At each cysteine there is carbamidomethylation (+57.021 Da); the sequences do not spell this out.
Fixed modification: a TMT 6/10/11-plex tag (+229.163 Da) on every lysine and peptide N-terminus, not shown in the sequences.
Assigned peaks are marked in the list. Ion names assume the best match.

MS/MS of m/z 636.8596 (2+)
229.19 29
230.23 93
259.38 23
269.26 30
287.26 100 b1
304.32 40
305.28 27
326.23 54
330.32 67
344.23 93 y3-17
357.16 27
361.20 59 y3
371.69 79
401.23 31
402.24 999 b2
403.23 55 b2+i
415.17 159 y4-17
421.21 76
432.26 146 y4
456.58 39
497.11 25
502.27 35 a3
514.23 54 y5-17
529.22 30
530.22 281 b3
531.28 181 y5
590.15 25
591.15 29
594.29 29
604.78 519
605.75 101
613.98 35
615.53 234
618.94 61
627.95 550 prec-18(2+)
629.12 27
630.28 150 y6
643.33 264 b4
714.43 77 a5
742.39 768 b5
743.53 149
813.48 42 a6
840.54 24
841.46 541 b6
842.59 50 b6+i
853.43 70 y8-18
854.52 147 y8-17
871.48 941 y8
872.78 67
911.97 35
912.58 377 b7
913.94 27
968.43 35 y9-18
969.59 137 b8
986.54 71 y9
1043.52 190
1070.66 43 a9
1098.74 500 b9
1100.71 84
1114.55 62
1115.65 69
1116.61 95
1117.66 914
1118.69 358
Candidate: GDQLVVAGER
Probability correct: 0.99
PTMs: only the fixed ones; Formula: C51[13C]4H94N15[15N]O18; Calculated monoisotopic mass: 1271.7037 Da; Precursor error: +0.8 ppm; Explained intensity: 65%; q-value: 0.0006; Species: Paratrimastix pyriformis

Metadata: Material from Paratrimastix pyriformis was analysed. Experimental condition: material: cells; tmt channels: differential centrifugation subcellular fractions (LOPIT). The enzyme used for digestion was trypsin. The instrument in this experiment was Orbitrap Fusion; ions were fragmented by CID. Fragments were measured at unit resolution, so match them within 0.5 m/z.